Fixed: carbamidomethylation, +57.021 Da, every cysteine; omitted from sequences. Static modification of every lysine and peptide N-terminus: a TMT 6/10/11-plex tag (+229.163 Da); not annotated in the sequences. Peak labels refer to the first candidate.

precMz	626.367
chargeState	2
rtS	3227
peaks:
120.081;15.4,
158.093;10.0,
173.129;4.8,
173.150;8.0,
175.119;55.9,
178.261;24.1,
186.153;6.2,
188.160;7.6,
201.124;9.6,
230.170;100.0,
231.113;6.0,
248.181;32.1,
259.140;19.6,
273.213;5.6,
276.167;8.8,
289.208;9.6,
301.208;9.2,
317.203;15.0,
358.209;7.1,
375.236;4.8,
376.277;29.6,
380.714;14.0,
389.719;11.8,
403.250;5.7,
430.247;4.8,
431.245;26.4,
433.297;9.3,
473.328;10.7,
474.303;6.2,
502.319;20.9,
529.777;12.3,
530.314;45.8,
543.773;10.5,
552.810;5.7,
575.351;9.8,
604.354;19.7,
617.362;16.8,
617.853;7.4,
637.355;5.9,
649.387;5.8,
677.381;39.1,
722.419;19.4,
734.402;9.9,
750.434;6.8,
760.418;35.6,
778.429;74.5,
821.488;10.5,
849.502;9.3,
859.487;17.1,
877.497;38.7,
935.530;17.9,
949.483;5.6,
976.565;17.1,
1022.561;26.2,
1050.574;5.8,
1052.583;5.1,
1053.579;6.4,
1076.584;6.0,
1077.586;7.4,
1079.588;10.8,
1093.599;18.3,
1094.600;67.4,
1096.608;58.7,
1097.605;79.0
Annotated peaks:
120.081  immonium F
158.093  y1-NH3+
173.129  internal-TV-CO
175.119  y1+
201.124  internal-TV
230.170  whole tag
259.140  y2-NH3+
276.167  y2+
289.208  a1+
317.203  b1+
358.209  y3-NH3+
375.236  y3+
403.250  a2+
431.245  b2+
474.303  y4+
502.319  a3+
530.314  b3+
575.351  y5+
617.362  prec-H2O++
617.853  prec-NH3++
649.387  a4+
677.381  b4+
722.419  y6+
750.434  a5+
760.418  b5-H2O+
778.429  b5+
821.488  y7+
849.502  a6+
859.487  b6-H2O+
877.497  b6+
935.530  y8+
976.565  b7+
Potential peptides: {"SNVFTVVTR": 0.99}
Modifications: only the fixed ones
Formula: C53[13C]4H95N14[15N]O16
Matched intensity: 56%
Cleavages seen: 8 of 8
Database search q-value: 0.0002
Order not fixed by the main ion series: none

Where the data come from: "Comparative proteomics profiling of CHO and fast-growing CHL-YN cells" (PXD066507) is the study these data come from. Sample organism: Cricetulus griseus. Sample details: tmt channels: CHO-K1-IgG cells, CHL-YN-IgG cells, lung tissue (triplicates); fraction: 12. The proteins were cleaved with trypsin. The peptide ions were fragmented by HCD; the mass spectrometer was Orbitrap Fusion Lumos.